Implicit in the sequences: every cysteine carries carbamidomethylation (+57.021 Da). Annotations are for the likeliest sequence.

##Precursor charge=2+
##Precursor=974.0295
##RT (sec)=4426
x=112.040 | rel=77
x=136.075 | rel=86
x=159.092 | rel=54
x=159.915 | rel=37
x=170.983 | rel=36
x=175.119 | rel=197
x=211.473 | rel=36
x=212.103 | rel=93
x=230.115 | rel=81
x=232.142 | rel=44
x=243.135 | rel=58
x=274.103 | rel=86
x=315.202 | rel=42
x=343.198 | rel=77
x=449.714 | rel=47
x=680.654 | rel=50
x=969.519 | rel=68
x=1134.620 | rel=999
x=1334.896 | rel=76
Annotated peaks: y1 = 175.119; y10 = 1134.620; b3 = 230.115; b4 = 343.198; b3-H2O = 212.103; a4 = 315.202; int(LE) = 243.135
Possible sequences:
#1 ASALLEIDPSVTFSIIDR (60%)
Measured neutral mass: 1946.044 Da

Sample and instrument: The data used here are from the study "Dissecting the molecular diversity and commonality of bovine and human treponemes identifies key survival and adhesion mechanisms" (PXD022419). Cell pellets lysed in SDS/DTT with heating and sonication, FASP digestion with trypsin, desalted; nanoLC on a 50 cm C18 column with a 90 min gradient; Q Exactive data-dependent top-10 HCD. Digestion was done with trypsin. For these measurements the instrument was Q Exactive.